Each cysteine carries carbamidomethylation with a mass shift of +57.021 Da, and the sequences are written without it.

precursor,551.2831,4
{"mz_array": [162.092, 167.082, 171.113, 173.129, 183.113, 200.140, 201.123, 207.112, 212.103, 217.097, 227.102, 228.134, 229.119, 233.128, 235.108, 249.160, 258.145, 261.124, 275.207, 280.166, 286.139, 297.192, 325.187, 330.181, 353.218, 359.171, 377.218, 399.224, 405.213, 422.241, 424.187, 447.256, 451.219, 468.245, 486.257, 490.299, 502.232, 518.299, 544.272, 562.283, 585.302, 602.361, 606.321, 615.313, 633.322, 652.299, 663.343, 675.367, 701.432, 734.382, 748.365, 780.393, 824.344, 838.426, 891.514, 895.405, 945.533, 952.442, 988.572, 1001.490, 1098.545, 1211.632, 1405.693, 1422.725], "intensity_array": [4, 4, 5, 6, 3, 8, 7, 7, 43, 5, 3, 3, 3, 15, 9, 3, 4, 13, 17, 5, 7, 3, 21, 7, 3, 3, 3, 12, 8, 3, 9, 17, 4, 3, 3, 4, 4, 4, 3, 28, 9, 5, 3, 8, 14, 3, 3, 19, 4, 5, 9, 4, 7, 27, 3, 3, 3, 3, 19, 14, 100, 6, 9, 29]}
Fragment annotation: 171.113 int(LG) | 173.129 int(SL-CO) | 183.113 int(SL-H2O) | 200.140 int(NL-CO) | 201.123 int(SL) | 207.112 a2 | 212.103 int(PN) | 217.097 b2-H2O | 228.134 int(NL) | 229.119 int(LD) | 233.128 int(PY-CO) | 235.108 b2 | 258.145 int(SLG) | 261.124 int(PY) | 275.207 y2 | 286.139 int(GLD) | 325.187 int(PNL) | 330.181 b3-H2O | 359.171 int(FPN) | 377.218 a4 | 399.224 int(LGLD) | 405.213 b4 | 422.241 int(PNLP) | 424.187 int(PYY) | 447.256 y4 | 490.299 a5 | 518.299 b5 | 544.272 y5-H2O | 562.283 y5 | 585.302 int(PNLPY) | 606.321 y10^2 | 615.313 b6-H2O | 633.322 b6 | 652.299 int(PYYID) | 663.343 y11^2 | 675.367 y6 | 748.365 int(PNLPYY) | 780.393 b7 | 838.426 y7 | 1001.490 y8 | 1098.545 y9 | 1211.632 y10 | 1405.693 y12-NH3 | 1422.725 y12
Assignment: FSLGLDFPNLPYYIDGDKK
Posterior probability: 99%
Molecular formula: C105H152N22O30
Calculated monoisotopic mass: 2201.1045 Da
Precursor mass error: -0.5 ppm
Explained intensity: 85%
Cleavages seen: 14 of 18
From protein: glutathione transferase (NEMVEDRAFT_v1g184426, A7S183)
Location: 46-64
Protein's organism: Nematostella vectensis
Order not shown by the fragments: F1-S2, L3-G4, G16-D17

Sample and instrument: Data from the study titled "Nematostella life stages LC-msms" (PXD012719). This sample is of Nematostella vectensis origin. The digest was prepared with trypsin. What were the spectra measured on? Q Exactive. Where isotope peaks gave a fragment's charge, it was converted to its singly charged m/z.